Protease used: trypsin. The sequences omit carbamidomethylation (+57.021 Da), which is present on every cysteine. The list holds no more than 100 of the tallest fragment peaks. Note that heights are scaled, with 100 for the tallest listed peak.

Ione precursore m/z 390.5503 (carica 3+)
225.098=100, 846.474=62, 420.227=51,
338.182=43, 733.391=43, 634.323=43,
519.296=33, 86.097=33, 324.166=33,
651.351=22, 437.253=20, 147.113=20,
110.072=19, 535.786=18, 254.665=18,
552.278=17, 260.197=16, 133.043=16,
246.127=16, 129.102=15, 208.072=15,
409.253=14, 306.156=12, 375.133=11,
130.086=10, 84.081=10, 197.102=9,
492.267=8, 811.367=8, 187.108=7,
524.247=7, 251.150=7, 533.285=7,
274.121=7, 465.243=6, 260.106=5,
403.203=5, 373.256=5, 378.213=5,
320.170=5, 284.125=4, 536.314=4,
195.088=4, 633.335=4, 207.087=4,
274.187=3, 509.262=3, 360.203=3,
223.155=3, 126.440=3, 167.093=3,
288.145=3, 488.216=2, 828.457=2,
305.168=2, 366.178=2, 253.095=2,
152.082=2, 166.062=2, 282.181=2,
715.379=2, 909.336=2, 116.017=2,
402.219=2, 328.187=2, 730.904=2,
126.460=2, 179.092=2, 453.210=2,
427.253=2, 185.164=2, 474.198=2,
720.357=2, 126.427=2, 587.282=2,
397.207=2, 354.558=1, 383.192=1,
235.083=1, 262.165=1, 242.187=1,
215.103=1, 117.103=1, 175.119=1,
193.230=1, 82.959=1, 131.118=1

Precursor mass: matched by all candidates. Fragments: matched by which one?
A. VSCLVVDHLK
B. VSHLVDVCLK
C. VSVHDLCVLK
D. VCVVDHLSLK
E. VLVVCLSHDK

B

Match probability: 0.99
Interpreted peaks: 147.113 y1; 260.197 y2; 420.227 y3; 519.296 y4; 634.323 y5; 733.391 y6; 846.474 y7; 492.267 y8++; 535.786 y9++; 187.108 b2; 324.166 b3; 437.253 b4; 536.314 b5; 651.351 b6; 129.102 y1-H2O; 130.086 y1-NH3; 242.187 y2-H2O; 402.219 y3-H2O; 403.203 y3-NH3; 715.379 y6-H2O; 828.457 y7-H2O; 306.156 b3-H2O; 633.335 b6-H2O; 409.253 a4; 197.102 int(SH-CO); 207.087 int(SH-H2O); 215.103 int(VD); 223.155 int(HL-CO); 225.098 int(SH); 246.127 int(CL-CO); 251.150 int(HL); 260.106 int(VC); 274.121 int(CL); 328.187 int(LVD); 375.133 int(DVC); 427.253 int(LVDV); 465.243 int(HLVD); 488.216 int(DVCL); 84.081 K-NH3 immonium; 86.097 L/I immonium; 110.072 H immonium; 133.043 C(cam) immonium
Probable second peptide in the scan: SLHDALCVVR, charge 3, m/z 390.54; its peaks: 175.119 y1; 274.187 y2; 338.182 b3; 373.256 y3; 453.210 b4; 524.247 b5; 533.285 y4